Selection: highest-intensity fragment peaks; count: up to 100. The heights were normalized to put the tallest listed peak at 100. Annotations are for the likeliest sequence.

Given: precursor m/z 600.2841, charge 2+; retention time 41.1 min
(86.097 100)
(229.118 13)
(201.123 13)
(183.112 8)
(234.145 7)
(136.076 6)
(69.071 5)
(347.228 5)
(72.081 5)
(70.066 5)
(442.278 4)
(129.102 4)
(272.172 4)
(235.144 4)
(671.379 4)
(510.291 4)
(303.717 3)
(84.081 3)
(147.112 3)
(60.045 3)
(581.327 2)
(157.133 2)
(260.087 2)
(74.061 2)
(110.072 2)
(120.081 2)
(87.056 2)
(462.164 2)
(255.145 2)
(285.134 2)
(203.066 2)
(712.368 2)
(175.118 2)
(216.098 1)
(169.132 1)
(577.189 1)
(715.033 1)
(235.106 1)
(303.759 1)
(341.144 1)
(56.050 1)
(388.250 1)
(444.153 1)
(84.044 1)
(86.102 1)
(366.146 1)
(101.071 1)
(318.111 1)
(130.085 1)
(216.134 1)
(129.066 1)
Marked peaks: 86.097 imm. L/I | 229.118 b_2 | 201.123 a_2 | 234.145 y_2 | 136.076 imm. Y | 347.228 y_3 | 129.102 y_1-H2O | 510.291 y_4 | 84.081 imm. K-NH3 | 147.112 y_1 | 60.045 imm. S | 581.327 y_5 | 260.087 int(DSG) | 203.066 int(DS) | 712.368 y_6 | 235.106 int(AY) | 366.146 int(MAY) | 318.111 int(DMA) | 130.085 y_1-NH3 | 216.134 y_2-H2O
Interpretation: IDSGDMAYLSK
Match probability: 0.99
Other contenders: none
Calculated mass: 1198.5540 Da
Precursor mass error: -0.3 ppm
Explained intensity: 69%
Bond coverage: 7 of 10
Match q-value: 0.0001
Observed mass: 1198.554 Da
Order taken from the database: I1-D2, S3-D5

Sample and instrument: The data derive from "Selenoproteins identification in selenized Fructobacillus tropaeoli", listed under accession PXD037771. The analysed material came from Fructobacillus tropaeoli. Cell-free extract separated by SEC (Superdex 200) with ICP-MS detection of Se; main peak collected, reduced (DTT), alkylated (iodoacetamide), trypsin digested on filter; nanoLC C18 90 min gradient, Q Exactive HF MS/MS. Cleavage enzyme: trypsin. Note that the data were acquired on Q Exactive HF with HCD fragmentation.